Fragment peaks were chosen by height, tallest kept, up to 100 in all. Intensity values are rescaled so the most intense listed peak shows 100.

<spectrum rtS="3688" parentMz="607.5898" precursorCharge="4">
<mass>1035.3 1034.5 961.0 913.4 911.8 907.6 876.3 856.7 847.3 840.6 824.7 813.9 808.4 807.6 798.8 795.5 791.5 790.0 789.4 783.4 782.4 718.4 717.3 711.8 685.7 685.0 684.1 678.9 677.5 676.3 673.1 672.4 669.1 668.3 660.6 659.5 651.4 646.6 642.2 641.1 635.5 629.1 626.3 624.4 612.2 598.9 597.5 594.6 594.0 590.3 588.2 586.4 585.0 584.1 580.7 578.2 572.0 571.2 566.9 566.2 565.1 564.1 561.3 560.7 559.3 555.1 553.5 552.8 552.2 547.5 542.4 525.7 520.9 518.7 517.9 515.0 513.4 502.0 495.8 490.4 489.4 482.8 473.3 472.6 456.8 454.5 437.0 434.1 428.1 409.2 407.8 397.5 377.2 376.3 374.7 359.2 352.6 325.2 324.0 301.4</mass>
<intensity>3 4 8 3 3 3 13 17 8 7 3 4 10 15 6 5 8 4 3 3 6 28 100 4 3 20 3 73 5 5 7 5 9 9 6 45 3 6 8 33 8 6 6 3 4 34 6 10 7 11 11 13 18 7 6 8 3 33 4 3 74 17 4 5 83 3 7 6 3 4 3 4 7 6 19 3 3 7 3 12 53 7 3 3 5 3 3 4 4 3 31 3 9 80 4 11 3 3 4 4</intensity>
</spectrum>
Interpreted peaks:
  376.3 y(1)
  489.4 y(2)
  590.3 y(3)
  677.5 y(4)
  807.6 y(14) 2+
  717.3 b(4)
  407.8 b(5) 2+
  564.1 b(8) 2+
  876.3 b(15) 2+
  961.0 b(17)-H2O 2+
  359.2 b(4) 2+ or y(1)-NH3
  377.2 y(1) M+1
  490.4 y(2) M+1
  718.4 b(4) M+1
Shortlist: {"[+42.0106]-SDK[+229.1629]DPPESPVVTGVASTLK[+229.1629]": "99%"}
Chemical formula: C101[13C]8H181N23[15N]2O36
Precursor error: -0.4 ppm
Explained intensity: 32%
Bonds covered: 7 of 18
Source protein: Protein FAM114A2 (Fam114a2, Q8VE88)
Measured neutral mass: 2426.330 Da

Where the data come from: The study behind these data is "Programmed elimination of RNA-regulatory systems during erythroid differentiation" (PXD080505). Species listed for the study: Homo sapiens and Mus musculus. Protease used: trypsin. The method of fragmentation was CID. Fragments were measured at unit resolution, so match them within 0.5 m/z.